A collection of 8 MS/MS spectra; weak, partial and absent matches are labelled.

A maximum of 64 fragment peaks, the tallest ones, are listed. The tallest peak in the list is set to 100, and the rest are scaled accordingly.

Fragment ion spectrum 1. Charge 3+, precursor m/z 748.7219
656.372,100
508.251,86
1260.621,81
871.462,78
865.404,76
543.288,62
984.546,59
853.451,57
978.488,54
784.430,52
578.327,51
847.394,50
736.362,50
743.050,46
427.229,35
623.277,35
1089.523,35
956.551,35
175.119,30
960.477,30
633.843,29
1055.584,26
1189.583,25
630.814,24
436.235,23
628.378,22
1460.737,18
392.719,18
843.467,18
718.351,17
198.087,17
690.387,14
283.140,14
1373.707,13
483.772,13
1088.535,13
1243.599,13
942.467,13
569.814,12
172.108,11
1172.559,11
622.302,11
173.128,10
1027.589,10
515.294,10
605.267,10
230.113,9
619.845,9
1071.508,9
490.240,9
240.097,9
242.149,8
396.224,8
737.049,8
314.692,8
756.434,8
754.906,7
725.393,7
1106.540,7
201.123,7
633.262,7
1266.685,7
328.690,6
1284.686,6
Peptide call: ARDSLIQSLAT(-h2o)QLELDGFER
Posterior probability: 0.90
Theoretical neutral mass: 2243.1546 Da
Precursor error: -4.8 ppm
Cleavages seen: 13 of 19
Fragment assignments:
656.372,100 = b6
508.251,86 = y4
1260.621,81 = y11
871.462,78 = b8
865.404,76 = y7
543.288,62 = b5
984.546,59 = b9
853.451,57 = b8-H2O
978.488,54 = y8
784.430,52 = b7
578.327,51 = ?
847.394,50 = y7-H2O
736.362,50 = y6
743.050,46 = precursor-NH3+++
427.229,35 = b8-H2O++
623.277,35 = y5
1089.523,35 = y9-NH3
956.551,35 = a9
175.119,30 = y1
960.477,30 = y8-H2O
633.843,29 = b12++
1055.584,26 = b10
1189.583,25 = y10
630.814,24 = y11++
436.235,23 = b8++
628.378,22 = a6
1460.737,18 = y13
392.719,18 = b7++
843.467,18 = a8
718.351,17 = y6-H2O
198.087,17 = ?
690.387,14 = b13++
283.140,14 = internal AT(-h2o)Q
1373.707,13 = y12
483.772,13 = b9-H2O++
1088.535,13 = y9-H2O
1243.599,13 = y11-NH3
942.467,13 = ?
569.814,12 = b11++
172.108,11 = ?
1172.559,11 = y10-NH3
622.302,11 = y11-NH3++
173.128,10 = internal SL-CO
1027.589,10 = a10
515.294,10 = a5
605.267,10 = y5-H2O
230.113,9 = ?
619.845,9 = ?
1071.508,9 = ?
490.240,9 = y4-H2O
240.097,9 = ?
242.149,8 = internal IQ
396.224,8 = internal LAT(-h2o)Q
737.049,8 = ?
314.692,8 = ?
756.434,8 = a7
754.906,7 = b14++
725.393,7 = ?
1106.540,7 = y9
201.123,7 = internal SL
633.262,7 = ?
1266.685,7 = b12
328.690,6 = b6++
1284.686,6 = ?

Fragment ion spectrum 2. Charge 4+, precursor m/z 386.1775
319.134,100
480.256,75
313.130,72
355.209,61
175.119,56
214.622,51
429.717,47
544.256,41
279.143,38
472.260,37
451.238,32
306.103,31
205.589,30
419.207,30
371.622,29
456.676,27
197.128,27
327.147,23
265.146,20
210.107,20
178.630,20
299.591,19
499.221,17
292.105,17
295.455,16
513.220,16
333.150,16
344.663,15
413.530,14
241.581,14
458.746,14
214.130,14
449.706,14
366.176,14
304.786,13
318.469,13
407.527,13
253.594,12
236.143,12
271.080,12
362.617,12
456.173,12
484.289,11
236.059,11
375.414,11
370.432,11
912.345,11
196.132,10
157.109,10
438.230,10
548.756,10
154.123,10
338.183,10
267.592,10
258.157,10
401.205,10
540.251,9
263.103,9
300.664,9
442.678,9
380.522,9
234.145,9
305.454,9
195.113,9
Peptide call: none found

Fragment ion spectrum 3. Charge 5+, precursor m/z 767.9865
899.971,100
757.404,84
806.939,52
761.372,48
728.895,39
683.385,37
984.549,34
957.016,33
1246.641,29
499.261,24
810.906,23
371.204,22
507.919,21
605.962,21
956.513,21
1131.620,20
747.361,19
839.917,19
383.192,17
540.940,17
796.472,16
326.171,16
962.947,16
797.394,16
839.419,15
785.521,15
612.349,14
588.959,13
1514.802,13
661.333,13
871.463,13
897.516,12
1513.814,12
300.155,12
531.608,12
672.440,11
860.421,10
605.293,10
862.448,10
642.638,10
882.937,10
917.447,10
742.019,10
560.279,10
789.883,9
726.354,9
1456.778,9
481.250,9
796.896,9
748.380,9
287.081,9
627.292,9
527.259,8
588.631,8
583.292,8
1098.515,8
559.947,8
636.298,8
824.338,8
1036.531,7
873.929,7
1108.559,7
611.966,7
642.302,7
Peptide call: M(ox)AINHTGE(-h2o)KEVLEAVGSC(cam)LGEVGPIDFSTIAIQHSK
Posterior probability: 0.25
Other contenders: M(ox)AINHTGEKE(-h2o)VLEAVGSC(cam)LGEVGPIDFSTIAIQHSK (0.25); M(ox)AINHT(-h2o)GEKEVLEAVGSC(cam)LGEVGPIDFSTIAIQHSK (0.25)
Fragment assignments, taking the likeliest candidate:
899.971,100 = y17++
757.404,84 = y14++
806.939,52 = y15++
761.372,48 = b14++
728.895,39 = y13++
683.385,37 = y6
984.549,34 = y9
957.016,33 = y18++ 13C
1246.641,29 = y11
499.261,24 = y4
810.906,23 = b15++
371.204,22 = y3
507.919,21 = b14+++
605.962,21 = ?
956.513,21 = y18++
1131.620,20 = y10
747.361,19 = ?
839.917,19 = b16++ 13C
383.192,17 = internal EVGP
540.940,17 = b15+++
796.472,16 = y7
326.171,16 = internal PID
962.947,16 = b18++
797.394,16 = ?
839.419,15 = b16++
785.521,15 = ?
612.349,14 = y5
588.959,13 = b17+++
1514.802,13 = ?
661.333,13 = b12++
871.463,13 = y16++
897.516,12 = y8
1513.814,12 = y14
300.155,12 = internal EAV
531.608,12 = ?
672.440,11 = ?
860.421,10 = ?
605.293,10 = ?
862.448,10 = y16-H2O++
642.638,10 = b18+++ 13C
882.937,10 = b17++
917.447,10 = ?
742.019,10 = b21+++
560.279,10 = b16+++ 13C
789.883,9 = ?
726.354,9 = ?
1456.778,9 = y13
481.250,9 = y4-H2O
796.896,9 = ?
748.380,9 = ?
287.081,9 = ?
627.292,9 = ?
527.259,8 = ?
588.631,8 = ?
583.292,8 = ?
1098.515,8 = ?
559.947,8 = b16+++
636.298,8 = ?
824.338,8 = ?
1036.531,7 = y19++
873.929,7 = b17-H2O++
1108.559,7 = y21++
611.966,7 = ?
642.302,7 = b18+++

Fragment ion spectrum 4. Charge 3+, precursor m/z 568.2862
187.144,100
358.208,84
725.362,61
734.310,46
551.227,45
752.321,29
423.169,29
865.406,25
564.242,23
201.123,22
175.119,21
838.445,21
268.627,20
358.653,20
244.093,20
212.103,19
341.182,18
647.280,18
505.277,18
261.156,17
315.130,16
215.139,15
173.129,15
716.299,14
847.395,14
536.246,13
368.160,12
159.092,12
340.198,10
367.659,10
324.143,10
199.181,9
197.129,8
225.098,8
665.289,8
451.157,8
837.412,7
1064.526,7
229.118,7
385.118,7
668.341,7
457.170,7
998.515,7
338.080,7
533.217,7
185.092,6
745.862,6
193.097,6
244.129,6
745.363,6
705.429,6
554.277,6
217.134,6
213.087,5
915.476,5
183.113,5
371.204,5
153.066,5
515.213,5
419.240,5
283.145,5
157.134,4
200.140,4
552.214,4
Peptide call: HSD(-h2o)ELTSLLGYFPNK
Posterior probability: 0.45
Other contenders: HSDE(-h2o)LTSLLGYFPNK (0.35)
Fragment assignments, taking the likeliest candidate:
187.144,100 = internal LT-CO
358.208,84 = y3
725.362,61 = y6
734.310,46 = b7-H2O
551.227,45 = ?
752.321,29 = b7
423.169,29 = ?
865.406,25 = b8
564.242,23 = b5
201.123,22 = internal SL
175.119,21 = ?
838.445,21 = y7
268.627,20 = ?
358.653,20 = ?
244.093,20 = ?
212.103,19 = internal PN
341.182,18 = y3-NH3
647.280,18 = b6-H2O
505.277,18 = y4
261.156,17 = y2
315.130,16 = ?
215.139,15 = internal LT
173.129,15 = internal SL-CO
716.299,14 = ?
847.395,14 = b8-H2O
536.246,13 = a5
368.160,12 = internal GYF
159.092,12 = ?
340.198,10 = y3-H2O
367.659,10 = b7-H2O++
324.143,10 = b6-H2O++
199.181,9 = ?
197.129,8 = internal LT-H2O
225.098,8 = b2
665.289,8 = b6
451.157,8 = b4
837.412,7 = a8
1064.526,7 = ?
229.118,7 = ?
385.118,7 = ?
668.341,7 = y5
457.170,7 = ?
998.515,7 = ?
338.080,7 = ?
533.217,7 = ?
185.092,6 = ?
745.862,6 = ?
193.097,6 = ?
244.129,6 = y2-NH3
745.363,6 = ?
705.429,6 = ?
554.277,6 = ?
217.134,6 = ?
213.087,5 = ?
915.476,5 = ?
183.113,5 = internal SL-H2O
371.204,5 = ?
153.066,5 = ?
515.213,5 = ?
419.240,5 = ?
283.145,5 = ?
157.134,4 = ?
200.140,4 = ?
552.214,4 = ?

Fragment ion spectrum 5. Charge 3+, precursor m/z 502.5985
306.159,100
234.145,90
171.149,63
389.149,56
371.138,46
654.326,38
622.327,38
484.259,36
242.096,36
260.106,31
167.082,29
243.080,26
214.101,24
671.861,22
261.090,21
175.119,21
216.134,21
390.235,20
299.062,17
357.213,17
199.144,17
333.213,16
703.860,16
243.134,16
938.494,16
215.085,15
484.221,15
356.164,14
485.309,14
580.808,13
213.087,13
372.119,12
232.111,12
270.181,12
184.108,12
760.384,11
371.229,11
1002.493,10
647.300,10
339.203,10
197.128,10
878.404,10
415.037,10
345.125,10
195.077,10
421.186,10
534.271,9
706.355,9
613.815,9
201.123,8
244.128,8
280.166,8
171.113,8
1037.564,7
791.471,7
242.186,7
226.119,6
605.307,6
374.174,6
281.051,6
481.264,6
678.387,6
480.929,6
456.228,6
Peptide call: VVMLK(cam)GDTALDMR
Posterior probability: 0.55
Other contenders: VVM(cam)LKGDTALDMR (0.10); VVMLKGD(cam)TALDMR (0.05)
Fragment assignments, taking the likeliest candidate:
306.159,100 = y2
234.145,90 = ?
171.149,63 = a2
389.149,56 = ?
371.138,46 = ?
654.326,38 = y11++
622.327,38 = ?
484.259,36 = ?
242.096,36 = ?
260.106,31 = ?
167.082,29 = ?
243.080,26 = ?
214.101,24 = ?
671.861,22 = ?
261.090,21 = ?
175.119,21 = y1
216.134,21 = ?
390.235,20 = ?
299.062,17 = ?
357.213,17 = ?
199.144,17 = b2
333.213,16 = ?
703.860,16 = y12++
243.134,16 = ?
938.494,16 = ?
215.085,15 = ?
484.221,15 = ?
356.164,14 = ?
485.309,14 = ?
580.808,13 = ?
213.087,13 = ?
372.119,12 = ?
232.111,12 = ?
270.181,12 = ?
184.108,12 = ?
760.384,11 = ?
371.229,11 = ?
1002.493,10 = ?
647.300,10 = ?
339.203,10 = ?
197.128,10 = ?
878.404,10 = y8
415.037,10 = ?
345.125,10 = ?
195.077,10 = ?
421.186,10 = y3
534.271,9 = y4
706.355,9 = y6
613.815,9 = ?
201.123,8 = ?
244.128,8 = ?
280.166,8 = ?
171.113,8 = ?
1037.564,7 = ?
791.471,7 = ?
242.186,7 = ?
226.119,6 = ?
605.307,6 = y5
374.174,6 = ?
281.051,6 = ?
481.264,6 = ?
678.387,6 = ?
480.929,6 = ?
456.228,6 = ?

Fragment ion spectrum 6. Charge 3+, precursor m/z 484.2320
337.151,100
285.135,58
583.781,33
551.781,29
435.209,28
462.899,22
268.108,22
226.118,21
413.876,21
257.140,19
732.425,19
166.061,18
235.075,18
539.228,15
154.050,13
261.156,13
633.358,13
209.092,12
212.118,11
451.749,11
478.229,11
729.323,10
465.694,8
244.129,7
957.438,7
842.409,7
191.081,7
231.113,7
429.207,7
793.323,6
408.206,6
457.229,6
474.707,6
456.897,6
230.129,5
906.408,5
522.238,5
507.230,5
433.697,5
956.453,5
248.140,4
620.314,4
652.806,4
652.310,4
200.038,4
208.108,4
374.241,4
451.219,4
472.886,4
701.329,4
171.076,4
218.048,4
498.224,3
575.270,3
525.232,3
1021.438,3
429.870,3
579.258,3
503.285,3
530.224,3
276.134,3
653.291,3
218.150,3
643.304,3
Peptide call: FHSMKM(cam)EEINK
Posterior probability: 0.35
Other contenders: FHSMK(cam)MEEINK (0.20); FHSM(cam)KMEEINK (0.15)
Fragment assignments, taking the likeliest candidate:
337.151,100 = ?
285.135,58 = b2
583.781,33 = y9++
551.781,29 = ?
435.209,28 = y10+++
462.899,22 = ?
268.108,22 = ?
226.118,21 = ?
413.876,21 = ?
257.140,19 = a2
732.425,19 = ?
166.061,18 = ?
235.075,18 = ?
539.228,15 = b8++
154.050,13 = ?
261.156,13 = y2
633.358,13 = ?
209.092,12 = ?
212.118,11 = ?
451.749,11 = ?
478.229,11 = precursor-H2O+++
729.323,10 = ?
465.694,8 = ?
244.129,7 = y2-NH3
957.438,7 = ?
842.409,7 = ?
191.081,7 = ?
231.113,7 = ?
429.207,7 = ?
793.323,6 = ?
408.206,6 = ?
457.229,6 = ?
474.707,6 = b7++
456.897,6 = ?
230.129,5 = ?
906.408,5 = ?
522.238,5 = ?
507.230,5 = ?
433.697,5 = ?
956.453,5 = ?
248.140,4 = ?
620.314,4 = ?
652.806,4 = y10++ 13C
652.310,4 = y10++
200.038,4 = ?
208.108,4 = ?
374.241,4 = y3
451.219,4 = ?
472.886,4 = ?
701.329,4 = ?
171.076,4 = ?
218.048,4 = ?
498.224,3 = ?
575.270,3 = y9-NH3++
525.232,3 = ?
1021.438,3 = ?
429.870,3 = ?
579.258,3 = ?
503.285,3 = y4
530.224,3 = b8-H2O++
276.134,3 = ?
653.291,3 = ?
218.150,3 = ?
643.304,3 = y10-H2O++

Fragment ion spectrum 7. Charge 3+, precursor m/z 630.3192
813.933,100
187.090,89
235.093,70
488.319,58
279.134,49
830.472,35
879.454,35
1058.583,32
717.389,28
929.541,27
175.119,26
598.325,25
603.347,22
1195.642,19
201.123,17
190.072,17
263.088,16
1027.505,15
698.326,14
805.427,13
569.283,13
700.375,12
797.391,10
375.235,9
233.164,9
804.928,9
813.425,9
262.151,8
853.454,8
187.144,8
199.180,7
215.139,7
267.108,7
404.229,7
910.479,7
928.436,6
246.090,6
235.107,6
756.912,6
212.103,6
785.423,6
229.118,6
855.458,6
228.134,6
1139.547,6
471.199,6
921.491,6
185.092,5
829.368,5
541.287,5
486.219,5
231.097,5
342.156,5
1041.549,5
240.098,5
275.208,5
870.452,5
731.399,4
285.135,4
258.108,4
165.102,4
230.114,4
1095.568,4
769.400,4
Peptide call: MMGGLGFHEVLNN(deam)LISR
Posterior probability: 0.98
Theoretical neutral mass: 1887.9335 Da
Precursor error: +1.2 ppm
Cleavages seen: 15 of 16
Fragment assignments:
813.933,100 = y15++
187.090,89 = ?
235.093,70 = a2
488.319,58 = y4
279.134,49 = ?
830.472,35 = y7
879.454,35 = y16++
1058.583,32 = y9
717.389,28 = y6
929.541,27 = y8
175.119,26 = y1
598.325,25 = y10++
603.347,22 = y5
1195.642,19 = y10
201.123,17 = internal IS
190.072,17 = ?
263.088,16 = b2
1027.505,15 = ?
698.326,14 = ?
805.427,13 = y15-NH3++
569.283,13 = ?
700.375,12 = y12++
797.391,10 = ?
375.235,9 = y3
233.164,9 = ?
804.928,9 = y15-H2O++
813.425,9 = ?
262.151,8 = y2
853.454,8 = ?
187.144,8 = ?
199.180,7 = ?
215.139,7 = ?
267.108,7 = internal HE
404.229,7 = ?
910.479,7 = ?
928.436,6 = ?
246.090,6 = internal MGG
235.107,6 = ?
756.912,6 = y13++
212.103,6 = ?
785.423,6 = y14++
229.118,6 = internal EV
855.458,6 = ?
228.134,6 = internal LN
1139.547,6 = ?
471.199,6 = internal GFHE
921.491,6 = ?
185.092,5 = ?
829.368,5 = ?
541.287,5 = ?
486.219,5 = ?
231.097,5 = ?
342.156,5 = internal GFH
1041.549,5 = y9-NH3
240.098,5 = ?
275.208,5 = ?
870.452,5 = y16-H2O++
731.399,4 = ?
285.135,4 = internal FH
258.108,4 = ?
165.102,4 = ?
230.114,4 = ?
1095.568,4 = ?
769.400,4 = ?

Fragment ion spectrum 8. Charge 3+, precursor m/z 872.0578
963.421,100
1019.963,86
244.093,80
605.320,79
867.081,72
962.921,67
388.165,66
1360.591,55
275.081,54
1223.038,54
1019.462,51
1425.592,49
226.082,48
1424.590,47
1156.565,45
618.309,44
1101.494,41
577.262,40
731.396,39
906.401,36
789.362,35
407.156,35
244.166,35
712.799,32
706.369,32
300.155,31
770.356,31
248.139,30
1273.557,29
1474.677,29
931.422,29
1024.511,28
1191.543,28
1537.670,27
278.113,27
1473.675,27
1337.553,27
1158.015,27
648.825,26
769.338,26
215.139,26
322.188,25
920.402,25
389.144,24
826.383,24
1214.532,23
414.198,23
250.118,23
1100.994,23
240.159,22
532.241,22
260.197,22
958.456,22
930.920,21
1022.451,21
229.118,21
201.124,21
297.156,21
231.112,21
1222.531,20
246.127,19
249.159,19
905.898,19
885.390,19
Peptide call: AVENYINC(cam)LLSGEEHDMW(diox)VFR
Posterior probability: 0.50
Other contenders: AVENYINC(cam)LLSGEEHDM(diox)WVFR (0.35)
Fragment assignments, taking the likeliest candidate:
963.421,100 = y15++ 13C
1019.963,86 = y16++ 13C
244.093,80 = ?
605.320,79 = ?
867.081,72 = ?
962.921,67 = y15++
388.165,66 = internal INC(cam)
1360.591,55 = ?
275.081,54 = ?
1223.038,54 = y19++ 13C
1019.462,51 = y16++
1425.592,49 = y11 13C
226.082,48 = ?
1424.590,47 = y11
1156.565,45 = ?
618.309,44 = ?
1101.494,41 = y17++ 13C
577.262,40 = b5
731.396,39 = ?
906.401,36 = y14++ 13C
789.362,35 = ?
407.156,35 = internal ENY
244.166,35 = ?
712.799,32 = y11++
706.369,32 = ?
300.155,31 = b3
770.356,31 = ?
248.139,30 = ?
1273.557,29 = ?
1474.677,29 = ?
931.422,29 = ?
1024.511,28 = ?
1191.543,28 = ?
1537.670,27 = y12
278.113,27 = ?
1473.675,27 = ?
1337.553,27 = y10
1158.015,27 = y18++
648.825,26 = ?
769.338,26 = y12++
215.139,26 = ?
322.188,25 = y2
920.402,25 = ?
389.144,24 = internal ENY-H2O
826.383,24 = ?
1214.532,23 = ?
414.198,23 = b4
250.118,23 = ?
1100.994,23 = y17++
240.159,22 = ?
532.241,22 = ?
260.197,22 = ?
958.456,22 = ?
930.920,21 = ?
1022.451,21 = y7
229.118,21 = ?
201.124,21 = ?
297.156,21 = ?
231.112,21 = ?
1222.531,20 = y19++
246.127,19 = ?
249.159,19 = ?
905.898,19 = y14++
885.390,19 = y6

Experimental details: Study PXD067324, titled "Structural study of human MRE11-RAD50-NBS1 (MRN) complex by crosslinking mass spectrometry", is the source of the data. Material from Homo sapiens was analysed. Proteolytic enzyme: trypsin. These spectra were measured on Orbitrap Exploris 480. The peak lists were processed by MaxQuant, which moves fragments of known charge to their 1+ m/z.